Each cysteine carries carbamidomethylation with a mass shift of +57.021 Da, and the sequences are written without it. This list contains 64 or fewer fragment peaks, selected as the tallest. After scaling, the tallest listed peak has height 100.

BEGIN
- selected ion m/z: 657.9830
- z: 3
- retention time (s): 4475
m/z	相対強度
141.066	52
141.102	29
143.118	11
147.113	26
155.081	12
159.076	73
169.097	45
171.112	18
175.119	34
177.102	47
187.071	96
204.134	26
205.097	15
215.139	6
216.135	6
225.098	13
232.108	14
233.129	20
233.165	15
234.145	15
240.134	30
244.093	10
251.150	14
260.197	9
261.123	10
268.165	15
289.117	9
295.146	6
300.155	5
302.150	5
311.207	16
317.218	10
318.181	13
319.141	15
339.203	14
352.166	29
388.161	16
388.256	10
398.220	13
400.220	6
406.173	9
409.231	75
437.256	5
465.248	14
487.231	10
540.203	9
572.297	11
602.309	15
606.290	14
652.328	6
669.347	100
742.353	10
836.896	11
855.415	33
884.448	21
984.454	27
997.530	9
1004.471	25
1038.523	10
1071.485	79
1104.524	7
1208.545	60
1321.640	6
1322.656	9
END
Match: GELGFFIHSEGEPYPHR
Confidence in the match: 0.99
Share of listed intensity explained: 60%
Backbone bonds with an ion: 11 of 16
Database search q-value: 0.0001
Source protein: NADH-quinone oxidoreductase subunit D (nuoD, O25853)
Residues: 351-367
Organism: Helicobacter pylori
Precursor neutral mass: 1970.927 Da
Order not fixed by the main ion series: G1-E2, G4-F6, G11-E12, P15-H16
Assignments: 143.118 int(LG-CO) | 159.076 a2 | 171.112 int(LG) | 175.119 y1 | 177.102 int(GF-CO) | 187.071 b2 | 205.097 int(GF) | 225.098 int(HS) | 233.129 int(PY-CO) | 251.150 int(IH) | 261.123 int(PY) | 295.146 int(FF) | 300.155 b3 | 318.181 int(LGF) | 352.166 int(GFF) | 398.220 int(FIH) | 409.231 y3 | 465.248 int(LGFF) | 572.297 y4 | 669.347 y5 | 836.896 y14++ | 855.415 y7 | 984.454 y8 | 1071.485 y9 | 1208.545 y10 | 1321.640 y11
Likely also present: VGDKVEAGQIIADGPSMDRGELALGK (4+), giving 147.113 y1 | 204.134 y2 | 317.218 y3 | 388.256 y4 | 400.220 b4 | 884.448 b9 | 997.530 b10

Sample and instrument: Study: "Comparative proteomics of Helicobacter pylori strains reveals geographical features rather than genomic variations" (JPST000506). Experimental condition: organism: Helicobacter pylori. For digestion, trypsin was used.